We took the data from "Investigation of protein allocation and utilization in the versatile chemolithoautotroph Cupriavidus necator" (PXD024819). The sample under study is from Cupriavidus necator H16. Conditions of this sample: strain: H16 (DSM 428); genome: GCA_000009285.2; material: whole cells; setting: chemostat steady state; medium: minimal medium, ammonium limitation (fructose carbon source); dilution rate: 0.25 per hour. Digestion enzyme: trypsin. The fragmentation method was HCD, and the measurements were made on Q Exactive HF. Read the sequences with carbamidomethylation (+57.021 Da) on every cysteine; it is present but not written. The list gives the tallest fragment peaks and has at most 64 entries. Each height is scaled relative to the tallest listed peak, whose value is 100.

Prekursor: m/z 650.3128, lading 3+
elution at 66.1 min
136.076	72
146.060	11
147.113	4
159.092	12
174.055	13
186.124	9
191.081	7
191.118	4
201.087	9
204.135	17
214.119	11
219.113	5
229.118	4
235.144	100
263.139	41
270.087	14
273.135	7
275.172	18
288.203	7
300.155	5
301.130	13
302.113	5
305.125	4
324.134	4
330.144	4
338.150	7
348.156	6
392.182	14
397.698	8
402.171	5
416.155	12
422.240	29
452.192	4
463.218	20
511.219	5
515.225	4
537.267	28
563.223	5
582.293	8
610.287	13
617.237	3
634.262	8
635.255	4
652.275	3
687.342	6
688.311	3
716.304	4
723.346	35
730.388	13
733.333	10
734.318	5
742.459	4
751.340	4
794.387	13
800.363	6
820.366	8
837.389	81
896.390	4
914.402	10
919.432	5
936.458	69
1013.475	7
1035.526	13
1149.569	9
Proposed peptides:
1) YVEAFW[Trp->Kynurenin]NVVNWDFAGK, 0.90
Chemical formula: C94H125N21O25
Error: +0.5 ppm
Intensity explained: 83%
Bond coverage: 14 of 15
From protein: Superoxide dismutase (sodA, Q0KE13)
Taxon: Cupriavidus necator
Neutral mass: 1947.917 Da
Order not fixed by the main ion series: Y1-V2
Annotated peaks:
147.113 y1
204.135 y2
275.172 y3
422.240 y4
537.267 y5
723.346 y6
837.389 y7
936.458 y8
1035.526 y9
1149.569 y10
263.139 b2
392.182 b3
463.218 b4
610.287 b5
800.363 b6
914.402 b7
1013.475 b8
186.124 y2-H2O
820.366 y7-NH3
919.432 y8-NH3
896.390 b7-H2O
235.144 a2
582.293 a5
191.118 int AF-CO
201.087 int EA
214.119 int NV
219.113 int AF
229.118 int VE
273.135 int NW-CO
300.155 int VEA
301.130 int NW
302.113 int WD
305.125 int W[Trp->Kynurenin]N
330.144 int EAF-H2O
338.150 int FW[Trp->Kynurenin]
348.156 int EAF
416.155 int NWD
452.192 int FW[Trp->Kynurenin]N
515.225 int VNWD
563.223 int NWDF
136.076 imm(Y)
159.092 imm(W)